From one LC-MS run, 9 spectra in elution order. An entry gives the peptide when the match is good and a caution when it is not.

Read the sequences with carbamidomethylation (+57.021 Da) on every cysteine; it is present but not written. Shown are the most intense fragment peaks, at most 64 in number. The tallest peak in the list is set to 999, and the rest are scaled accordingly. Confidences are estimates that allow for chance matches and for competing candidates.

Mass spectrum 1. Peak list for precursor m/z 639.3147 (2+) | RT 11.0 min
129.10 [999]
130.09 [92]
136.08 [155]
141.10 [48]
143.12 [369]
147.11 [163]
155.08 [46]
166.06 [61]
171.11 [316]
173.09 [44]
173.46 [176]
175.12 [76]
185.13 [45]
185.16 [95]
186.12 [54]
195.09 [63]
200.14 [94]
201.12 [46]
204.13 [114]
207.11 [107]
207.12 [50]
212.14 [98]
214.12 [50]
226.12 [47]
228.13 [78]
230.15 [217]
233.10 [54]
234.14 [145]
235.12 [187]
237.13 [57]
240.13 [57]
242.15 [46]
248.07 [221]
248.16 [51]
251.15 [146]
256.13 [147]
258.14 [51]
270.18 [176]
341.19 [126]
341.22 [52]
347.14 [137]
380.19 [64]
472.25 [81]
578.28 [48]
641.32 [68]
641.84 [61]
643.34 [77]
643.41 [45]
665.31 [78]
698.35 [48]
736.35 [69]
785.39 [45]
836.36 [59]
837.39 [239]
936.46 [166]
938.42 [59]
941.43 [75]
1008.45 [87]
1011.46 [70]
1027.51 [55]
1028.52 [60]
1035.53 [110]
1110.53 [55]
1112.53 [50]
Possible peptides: {"AVVATSAEEAN[Deamidated]SK": "good, 90%"}
Identified fragments: 129.10: y1-H2O | 130.09: y1-NH3 | 143.12: a2 | 147.11: y1 | 171.11: b2 | 234.14: y2 | 270.18: b3 | 341.22: b4 | 836.36: y8 | 1008.45: y10

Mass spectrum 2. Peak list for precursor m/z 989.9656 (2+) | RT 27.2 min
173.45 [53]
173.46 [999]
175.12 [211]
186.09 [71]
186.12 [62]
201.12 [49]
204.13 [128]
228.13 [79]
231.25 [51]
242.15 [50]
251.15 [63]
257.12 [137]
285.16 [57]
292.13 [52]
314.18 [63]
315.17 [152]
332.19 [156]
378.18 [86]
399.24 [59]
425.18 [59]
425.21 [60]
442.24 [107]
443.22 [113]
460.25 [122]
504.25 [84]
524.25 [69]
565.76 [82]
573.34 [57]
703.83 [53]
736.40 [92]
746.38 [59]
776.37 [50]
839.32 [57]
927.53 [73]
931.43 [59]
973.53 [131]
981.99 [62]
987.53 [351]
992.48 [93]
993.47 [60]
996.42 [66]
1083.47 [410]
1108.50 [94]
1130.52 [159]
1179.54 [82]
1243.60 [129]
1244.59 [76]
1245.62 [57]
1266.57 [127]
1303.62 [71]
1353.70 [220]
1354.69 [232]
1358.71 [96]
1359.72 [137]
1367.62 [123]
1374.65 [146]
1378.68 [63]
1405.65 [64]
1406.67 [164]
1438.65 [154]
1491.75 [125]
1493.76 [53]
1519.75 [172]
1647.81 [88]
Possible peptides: {"AANAGGVATSALEM[Oxidation]SQNSQR": "good, 90%"}
Identified fragments: 175.12: y1 | 257.12: b3 | 425.18: b6-NH3 | 504.25: y4 | 524.25: b7-NH3 | 1108.50: y9 | 1179.54: y10 | 1266.57: y11 | 1303.62: y12-CH4SO | 1367.62: y12 | 1374.65: y13-CH4SO | 1438.65: y13

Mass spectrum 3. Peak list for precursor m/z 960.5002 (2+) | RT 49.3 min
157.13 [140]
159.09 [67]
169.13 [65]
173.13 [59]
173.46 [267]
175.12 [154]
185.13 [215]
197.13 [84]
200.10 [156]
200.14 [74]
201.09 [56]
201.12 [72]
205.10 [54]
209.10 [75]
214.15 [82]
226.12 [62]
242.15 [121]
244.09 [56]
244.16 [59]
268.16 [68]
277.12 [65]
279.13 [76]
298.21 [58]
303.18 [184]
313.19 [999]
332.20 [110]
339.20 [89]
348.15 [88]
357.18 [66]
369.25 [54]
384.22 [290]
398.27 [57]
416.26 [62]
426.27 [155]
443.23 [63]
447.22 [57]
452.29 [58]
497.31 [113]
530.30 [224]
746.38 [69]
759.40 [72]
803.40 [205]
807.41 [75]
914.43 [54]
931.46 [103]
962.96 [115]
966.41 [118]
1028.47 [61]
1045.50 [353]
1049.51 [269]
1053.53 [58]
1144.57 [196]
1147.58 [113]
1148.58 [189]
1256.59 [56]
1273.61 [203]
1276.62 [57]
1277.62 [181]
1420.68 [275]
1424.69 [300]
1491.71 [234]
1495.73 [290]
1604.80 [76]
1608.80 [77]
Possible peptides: {"IAQIAFEVNQGTDNIGAR isolated at M+3": "firm, 99%"}
Identified fragments: 157.13: a2 | 175.12: y1 | 185.13: b2 | 200.10: int. AQ | 214.15: int. QI-CO | 242.15: int. QI | 277.12: int. FE | 303.18: y3 | 313.19: b3 | 332.20: int. IAF | 348.15: int. AFE | 384.22: int. AQIA | 398.27: a4 | 416.26: y4 | 426.27: b4 | 447.22: int. AFEV | 497.31: b5 | 530.30: y5 | 746.38: y7 | 803.40: y8 | 914.43: y9-NH3 | 931.46: y9 | 1028.47: y10-NH3 | 1045.50: y10 | 1144.57: y11 | 1256.59: y12-NH3 | 1273.61: y12 | 1420.68: y13 | 1491.71: y14 | 1604.80: y15

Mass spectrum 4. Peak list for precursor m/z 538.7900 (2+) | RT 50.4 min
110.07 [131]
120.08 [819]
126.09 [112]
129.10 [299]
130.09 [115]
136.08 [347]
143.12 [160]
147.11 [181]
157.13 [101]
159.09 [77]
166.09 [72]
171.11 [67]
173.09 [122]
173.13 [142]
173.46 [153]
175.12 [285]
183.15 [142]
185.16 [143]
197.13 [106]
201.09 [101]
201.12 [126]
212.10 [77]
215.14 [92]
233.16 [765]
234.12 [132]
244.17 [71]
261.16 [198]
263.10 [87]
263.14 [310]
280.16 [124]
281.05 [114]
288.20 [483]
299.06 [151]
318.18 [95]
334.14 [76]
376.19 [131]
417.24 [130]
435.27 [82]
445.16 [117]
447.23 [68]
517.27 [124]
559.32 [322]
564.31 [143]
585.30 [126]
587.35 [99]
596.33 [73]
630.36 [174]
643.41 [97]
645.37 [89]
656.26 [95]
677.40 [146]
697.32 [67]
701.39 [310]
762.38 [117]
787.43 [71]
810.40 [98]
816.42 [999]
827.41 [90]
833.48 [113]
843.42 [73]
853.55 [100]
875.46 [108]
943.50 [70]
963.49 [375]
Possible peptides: {"IFDALND[Methyl]VR": "fair, 75%", "IFDALNDVR[Methyl]": "speculative, 5%"}
The peaks do not settle the modification site.
Identified fragments (best match): 120.08: immonium F | 175.12: y1 | 233.16: a2 | 261.16: b2 | 334.14: int. FDA | 376.19: b3 | 447.23: b4 | 517.27: y4 | 630.36: y5 | 701.39: y6 | 816.42: y7 | 963.49: y8

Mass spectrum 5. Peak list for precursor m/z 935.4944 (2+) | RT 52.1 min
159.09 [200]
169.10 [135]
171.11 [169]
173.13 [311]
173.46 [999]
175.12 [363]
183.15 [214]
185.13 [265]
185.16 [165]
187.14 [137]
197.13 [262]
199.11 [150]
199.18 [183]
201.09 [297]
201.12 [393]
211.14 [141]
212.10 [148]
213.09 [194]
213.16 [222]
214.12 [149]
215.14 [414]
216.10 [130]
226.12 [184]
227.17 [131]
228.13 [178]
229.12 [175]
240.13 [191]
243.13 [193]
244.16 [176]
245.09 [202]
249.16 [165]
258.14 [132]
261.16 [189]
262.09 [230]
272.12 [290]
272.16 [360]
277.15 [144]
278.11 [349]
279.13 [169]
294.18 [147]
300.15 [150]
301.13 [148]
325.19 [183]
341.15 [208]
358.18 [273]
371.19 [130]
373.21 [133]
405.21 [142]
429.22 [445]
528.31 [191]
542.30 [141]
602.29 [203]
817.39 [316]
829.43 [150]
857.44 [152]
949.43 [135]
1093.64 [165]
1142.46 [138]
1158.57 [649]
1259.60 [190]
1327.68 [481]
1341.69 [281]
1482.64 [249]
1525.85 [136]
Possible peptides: unknown

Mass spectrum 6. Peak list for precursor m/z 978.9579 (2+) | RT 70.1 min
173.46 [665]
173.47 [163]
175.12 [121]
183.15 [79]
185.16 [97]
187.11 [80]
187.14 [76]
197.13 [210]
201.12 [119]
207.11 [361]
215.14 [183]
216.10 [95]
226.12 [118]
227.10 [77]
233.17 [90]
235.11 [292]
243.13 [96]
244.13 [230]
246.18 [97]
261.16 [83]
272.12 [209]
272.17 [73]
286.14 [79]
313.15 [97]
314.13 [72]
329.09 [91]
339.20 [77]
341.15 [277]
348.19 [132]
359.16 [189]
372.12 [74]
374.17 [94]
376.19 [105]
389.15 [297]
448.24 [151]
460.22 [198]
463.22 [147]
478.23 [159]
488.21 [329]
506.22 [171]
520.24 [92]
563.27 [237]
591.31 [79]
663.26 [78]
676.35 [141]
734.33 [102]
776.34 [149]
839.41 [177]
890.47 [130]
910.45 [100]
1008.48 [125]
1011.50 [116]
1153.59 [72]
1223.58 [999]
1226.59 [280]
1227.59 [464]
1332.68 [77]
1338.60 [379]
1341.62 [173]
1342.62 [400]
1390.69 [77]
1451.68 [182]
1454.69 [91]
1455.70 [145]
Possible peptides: {"N[Deamidated]GVSFIDPDTAYIDSDVK": "firm, 98%"}
Identified fragments: 244.13: a3 | 246.18: y2 | 272.12: b3 | 314.13: int. PDT | 341.15: b4-H2O | 348.19: int. SFI | 359.16: b4 | 376.19: int. FID | 448.24: y4 | 463.22: int. SFID | 478.23: a5 | 488.21: b5-H2O | 506.22: b5 | 563.27: y5 | 676.35: y6 | 734.33: b7 | 839.41: y7 | 910.45: y8 | 1011.50: y9 | 1223.58: y11 | 1338.60: y12 | 1451.68: y13

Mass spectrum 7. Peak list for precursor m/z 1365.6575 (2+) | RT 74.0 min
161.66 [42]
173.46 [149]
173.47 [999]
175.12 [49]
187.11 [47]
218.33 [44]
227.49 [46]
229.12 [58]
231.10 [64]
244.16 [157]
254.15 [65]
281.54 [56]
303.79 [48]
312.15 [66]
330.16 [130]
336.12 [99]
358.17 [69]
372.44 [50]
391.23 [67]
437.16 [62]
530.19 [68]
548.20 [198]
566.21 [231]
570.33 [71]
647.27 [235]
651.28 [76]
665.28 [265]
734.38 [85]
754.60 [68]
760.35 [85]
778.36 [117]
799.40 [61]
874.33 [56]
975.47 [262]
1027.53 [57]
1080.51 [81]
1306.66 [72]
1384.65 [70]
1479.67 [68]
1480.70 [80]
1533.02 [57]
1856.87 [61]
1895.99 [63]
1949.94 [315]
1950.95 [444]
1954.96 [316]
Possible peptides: {"DGYTEVIPPYLVNDASMQGTGQFPK isolated at M+3": "good, 90%"}
Identified fragments: 229.12: int. EV | 231.10: int. TE | 244.16: y2 | 312.15: int. TEV-H2O | 330.16: int. TEV | 336.12: b3 | 358.17: int. PPY | 391.23: y3 | 437.16: b4 | 548.20: b5-H2O | 566.21: b5 | 570.33: int. PPYLV | 647.27: b6-H2O | 665.28: b6 | 734.38: y7 | 760.35: b7-H2O | 778.36: b7 | 975.47: y18(2+) | 1080.51: y10 | 1949.94: y18 | 1950.95: y18+i

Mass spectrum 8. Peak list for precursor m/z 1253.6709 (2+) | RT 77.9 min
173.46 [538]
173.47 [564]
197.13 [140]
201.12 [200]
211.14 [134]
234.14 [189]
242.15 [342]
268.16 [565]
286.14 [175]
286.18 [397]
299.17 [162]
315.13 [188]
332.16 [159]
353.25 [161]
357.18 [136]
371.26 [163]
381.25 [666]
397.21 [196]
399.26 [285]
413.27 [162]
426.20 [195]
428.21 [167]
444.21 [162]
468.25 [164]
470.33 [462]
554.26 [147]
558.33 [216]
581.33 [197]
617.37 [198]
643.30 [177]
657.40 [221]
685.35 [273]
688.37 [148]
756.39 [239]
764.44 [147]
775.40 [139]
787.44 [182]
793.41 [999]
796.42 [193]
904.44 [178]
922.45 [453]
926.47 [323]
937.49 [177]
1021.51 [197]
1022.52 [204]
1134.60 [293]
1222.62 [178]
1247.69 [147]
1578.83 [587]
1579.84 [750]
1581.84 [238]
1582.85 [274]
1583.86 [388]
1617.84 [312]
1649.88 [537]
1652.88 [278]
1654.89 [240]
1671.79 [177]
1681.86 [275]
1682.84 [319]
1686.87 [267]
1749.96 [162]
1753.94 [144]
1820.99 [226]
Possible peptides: {"GIAASDGIAVAPAYLLVEPDLSFSK isolated at M+2": "firm, 98%"}
Identified fragments: 234.14: y2 | 242.15: b3 | 268.16: int. VAP | 286.14: int. DGI | 332.16: int. PAY | 357.18: int. DGIA | 468.25: y4 | 554.26: b7-H2O | 558.33: int. PAYLL | 581.33: y5 | 657.40: int. PAYLLV | 685.35: b8 | 756.39: b9 | 775.40: y7-H2O | 793.41: y7 | 904.44: y8-H2O | 922.45: y8 | 1021.51: y9 | 1134.60: y10 | 1247.69: y11 | 1578.83: y14 | 1579.84: y14+i | 1649.88: y15

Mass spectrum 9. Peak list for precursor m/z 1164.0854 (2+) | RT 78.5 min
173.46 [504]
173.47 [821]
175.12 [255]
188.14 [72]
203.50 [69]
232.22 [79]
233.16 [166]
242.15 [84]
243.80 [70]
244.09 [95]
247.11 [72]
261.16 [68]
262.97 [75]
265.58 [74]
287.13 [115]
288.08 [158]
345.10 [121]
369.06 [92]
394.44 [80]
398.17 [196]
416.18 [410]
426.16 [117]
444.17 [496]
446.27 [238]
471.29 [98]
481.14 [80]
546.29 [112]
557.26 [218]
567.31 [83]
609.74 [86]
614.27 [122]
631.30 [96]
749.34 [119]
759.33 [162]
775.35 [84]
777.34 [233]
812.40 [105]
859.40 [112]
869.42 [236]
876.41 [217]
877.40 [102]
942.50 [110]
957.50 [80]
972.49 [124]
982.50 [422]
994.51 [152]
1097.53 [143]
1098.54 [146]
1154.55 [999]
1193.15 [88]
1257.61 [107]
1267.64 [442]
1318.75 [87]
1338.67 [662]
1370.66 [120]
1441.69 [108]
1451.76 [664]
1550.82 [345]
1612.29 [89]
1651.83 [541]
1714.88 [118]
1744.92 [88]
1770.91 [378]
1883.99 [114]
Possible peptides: {"N[Deamidated]GDGVIGYVLAIGDIGHNDSIAR": "good, 95%"}
Identified fragments: 175.12: y1 | 242.15: int. AIG | 288.08: b3 | 345.10: b4 | 416.18: a5 | 426.16: b5-H2O | 444.17: b5 | 446.27: y4 | 557.26: b6 | 614.27: b7 | 749.34: a8 | 759.33: b8-H2O | 777.34: b8 | 812.40: y7 | 869.42: y8 | 876.41: b9 | 942.50: y18(2+) | 982.50: y9 | 1097.53: y10 | 1098.54: y10+i | 1154.55: y11 | 1267.64: y12 | 1338.67: y13 | 1451.76: y14 | 1550.82: y15 | 1770.91: y17 | 1883.99: y18

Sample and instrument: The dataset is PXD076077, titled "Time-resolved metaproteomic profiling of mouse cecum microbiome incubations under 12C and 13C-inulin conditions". Digestion was done with trypsin. Which instrument and fragmentation? Orbitrap Fusion and HCD.